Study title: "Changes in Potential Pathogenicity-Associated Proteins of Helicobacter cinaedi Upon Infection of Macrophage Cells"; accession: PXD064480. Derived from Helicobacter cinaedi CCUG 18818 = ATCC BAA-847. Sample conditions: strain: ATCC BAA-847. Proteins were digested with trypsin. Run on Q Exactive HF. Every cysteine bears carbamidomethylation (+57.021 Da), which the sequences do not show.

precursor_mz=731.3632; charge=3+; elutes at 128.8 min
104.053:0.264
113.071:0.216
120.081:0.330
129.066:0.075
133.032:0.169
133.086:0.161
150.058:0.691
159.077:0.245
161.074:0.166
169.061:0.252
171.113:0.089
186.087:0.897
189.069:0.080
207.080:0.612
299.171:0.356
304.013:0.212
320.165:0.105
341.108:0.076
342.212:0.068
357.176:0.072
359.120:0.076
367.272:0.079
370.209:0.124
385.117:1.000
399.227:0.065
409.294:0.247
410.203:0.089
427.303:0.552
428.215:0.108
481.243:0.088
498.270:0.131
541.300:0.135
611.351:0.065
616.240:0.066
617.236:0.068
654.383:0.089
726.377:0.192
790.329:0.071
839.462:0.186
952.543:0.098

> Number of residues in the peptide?
It contains 22 residues.

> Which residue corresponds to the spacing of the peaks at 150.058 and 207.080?
For a gap of 57.022, the match is glycine (G), with residue mass 57.021.

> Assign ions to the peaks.
104.053 → imm. M
120.081 → imm. F
129.066 → int AG
150.058 → y1
169.061 → b2-NH3
171.113 → int LG
186.087 → b2
189.069 → y2-H2O
207.080 → y2
299.171 → b3
320.165 → y3
341.108 → int END-H2O
342.212 → a4
357.176 → int GALD
359.120 → int END
370.209 → b4
399.227 → int DILG
410.203 → b5-NH3
481.243 → b6-NH3
498.270 → b6
611.351 → b7
726.377 → b8
839.462 → b9
952.543 → b10

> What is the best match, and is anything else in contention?
GQIAGALDILGVENDFAGMLGM - 0.99